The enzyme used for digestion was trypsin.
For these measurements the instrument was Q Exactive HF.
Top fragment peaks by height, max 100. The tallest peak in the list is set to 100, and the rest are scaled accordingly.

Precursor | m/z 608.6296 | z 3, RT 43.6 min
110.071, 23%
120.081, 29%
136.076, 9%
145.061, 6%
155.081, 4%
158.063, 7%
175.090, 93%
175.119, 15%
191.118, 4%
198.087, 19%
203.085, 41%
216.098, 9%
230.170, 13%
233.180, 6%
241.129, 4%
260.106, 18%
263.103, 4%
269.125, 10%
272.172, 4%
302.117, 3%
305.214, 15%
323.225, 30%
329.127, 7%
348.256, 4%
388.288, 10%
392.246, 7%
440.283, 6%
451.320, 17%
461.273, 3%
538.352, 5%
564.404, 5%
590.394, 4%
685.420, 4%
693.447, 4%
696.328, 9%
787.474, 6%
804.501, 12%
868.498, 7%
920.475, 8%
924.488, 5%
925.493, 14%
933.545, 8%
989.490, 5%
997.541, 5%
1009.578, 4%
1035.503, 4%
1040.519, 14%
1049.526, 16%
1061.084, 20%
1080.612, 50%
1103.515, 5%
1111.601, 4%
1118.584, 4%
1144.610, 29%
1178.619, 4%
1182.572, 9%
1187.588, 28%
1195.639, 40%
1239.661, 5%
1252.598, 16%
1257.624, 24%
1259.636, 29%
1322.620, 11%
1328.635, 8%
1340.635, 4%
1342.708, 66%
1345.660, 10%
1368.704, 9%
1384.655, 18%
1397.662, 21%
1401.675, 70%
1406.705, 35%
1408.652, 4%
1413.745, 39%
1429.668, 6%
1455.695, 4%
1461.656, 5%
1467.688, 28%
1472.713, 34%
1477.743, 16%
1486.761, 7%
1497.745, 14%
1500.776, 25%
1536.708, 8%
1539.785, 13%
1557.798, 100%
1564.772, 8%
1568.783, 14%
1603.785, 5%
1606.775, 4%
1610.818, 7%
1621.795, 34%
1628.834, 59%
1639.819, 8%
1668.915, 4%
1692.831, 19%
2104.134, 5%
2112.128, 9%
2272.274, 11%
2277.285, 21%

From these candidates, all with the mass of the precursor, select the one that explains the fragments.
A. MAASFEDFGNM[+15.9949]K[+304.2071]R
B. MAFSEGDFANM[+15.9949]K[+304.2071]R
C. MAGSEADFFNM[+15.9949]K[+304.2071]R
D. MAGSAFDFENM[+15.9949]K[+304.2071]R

Result: D, MAGSAFDFENM[+15.9949]K[+304.2071]R. Compare the matched b and y ions: 5 for A, 5 for B, 8 for C and 12 for D.

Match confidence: high
Interpreted peaks: 175.119: y1, 868.498: y4, 997.541: y5, 1144.610: y6, 1259.636: y7, 1406.705: y8, 1477.743: y9, 1564.772: y10, 1621.795: y11, 1692.831: y12, 203.085: b2, 260.106: b3, 590.394: y2-NH3, 804.501: y4-CH4SO, 933.545: y5-CH4SO, 1080.612: y6-CH4SO, 1195.639: y7-CH4SO, 1342.708: y8-CH4SO, 1413.745: y9-CH4SO, 1500.776: y10-CH4SO, 1557.798: y11-CH4SO, 1603.785: y11-H2O, 1628.834: y12-CH4SO, 329.127: b4-H2O, 175.090: a2, 198.087: AGS-H2O internal, 216.098: AGS internal, 120.081: imm. F, 305.214: intact tag